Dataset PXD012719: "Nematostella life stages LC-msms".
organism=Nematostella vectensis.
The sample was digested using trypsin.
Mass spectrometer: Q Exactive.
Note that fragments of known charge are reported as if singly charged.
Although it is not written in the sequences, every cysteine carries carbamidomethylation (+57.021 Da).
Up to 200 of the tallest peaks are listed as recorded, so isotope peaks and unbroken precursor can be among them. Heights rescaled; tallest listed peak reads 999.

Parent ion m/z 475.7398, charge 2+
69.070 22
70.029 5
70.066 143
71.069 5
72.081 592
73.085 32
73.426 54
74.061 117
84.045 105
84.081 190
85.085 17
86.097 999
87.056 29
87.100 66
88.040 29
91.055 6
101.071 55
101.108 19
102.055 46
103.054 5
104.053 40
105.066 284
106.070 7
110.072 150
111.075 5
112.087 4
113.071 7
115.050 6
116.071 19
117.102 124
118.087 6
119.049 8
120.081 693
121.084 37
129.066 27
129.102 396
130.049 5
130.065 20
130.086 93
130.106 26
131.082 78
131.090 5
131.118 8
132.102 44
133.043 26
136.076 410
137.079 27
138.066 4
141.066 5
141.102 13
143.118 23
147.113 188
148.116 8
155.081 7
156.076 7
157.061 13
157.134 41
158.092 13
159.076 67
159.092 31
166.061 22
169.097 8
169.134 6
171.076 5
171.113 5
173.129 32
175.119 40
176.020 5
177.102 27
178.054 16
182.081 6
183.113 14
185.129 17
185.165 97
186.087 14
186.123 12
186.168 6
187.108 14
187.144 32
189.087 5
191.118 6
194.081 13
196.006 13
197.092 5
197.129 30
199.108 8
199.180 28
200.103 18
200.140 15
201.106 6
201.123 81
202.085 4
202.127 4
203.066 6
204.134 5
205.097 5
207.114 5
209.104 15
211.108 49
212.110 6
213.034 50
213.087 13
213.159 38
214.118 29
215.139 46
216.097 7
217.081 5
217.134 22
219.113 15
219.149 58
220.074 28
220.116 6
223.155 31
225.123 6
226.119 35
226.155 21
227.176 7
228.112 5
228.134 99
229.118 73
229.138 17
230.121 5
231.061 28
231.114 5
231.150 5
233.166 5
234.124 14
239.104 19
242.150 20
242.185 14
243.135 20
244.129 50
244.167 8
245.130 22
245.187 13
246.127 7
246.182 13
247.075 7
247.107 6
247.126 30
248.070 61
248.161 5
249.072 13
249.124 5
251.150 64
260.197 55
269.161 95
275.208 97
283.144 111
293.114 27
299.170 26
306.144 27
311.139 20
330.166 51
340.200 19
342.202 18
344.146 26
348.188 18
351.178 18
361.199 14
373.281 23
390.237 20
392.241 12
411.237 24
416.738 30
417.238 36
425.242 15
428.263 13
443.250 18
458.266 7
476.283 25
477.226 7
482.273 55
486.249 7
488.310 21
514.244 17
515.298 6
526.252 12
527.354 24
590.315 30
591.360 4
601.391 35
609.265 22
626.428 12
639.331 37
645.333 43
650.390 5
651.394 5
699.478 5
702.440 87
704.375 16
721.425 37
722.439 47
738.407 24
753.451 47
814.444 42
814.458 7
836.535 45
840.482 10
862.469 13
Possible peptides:
1) TGFYAAAHL, 0.90
Mods: none
Elemental formula: C45H63N11O12
Calculated mass: 949.4658 Da
Mass error: -0.8 ppm
Share of listed intensity explained: 35%
Bonds covered: 7 of 8
Protein's organism: Nematostella vectensis
Precursor neutral mass: 949.465 Da
Matched peaks: 86.10 [immonium L/I]; 120.08 [immonium F]; 136.08 [immonium Y]; 110.07 [immonium H]; 74.06 [a1]; 269.16 [y2]; 131.08 [a2]; 159.08 [b2]; 87.10 [immonium L/I iso1]; 251.15 [y2-H2O]; 482.27 [y5]; 132.10 [y1]; 645.33 [y6]; 121.08 [immonium F iso1]; 214.12 [internal-AAA]; 306.14 [b3]; 137.08 [immonium Y iso1]; 411.24 [y4]; 340.20 [y3]; 351.18 [internal-AAAH]; 141.07 [b2-H2O]; 111.08 [immonium H iso1]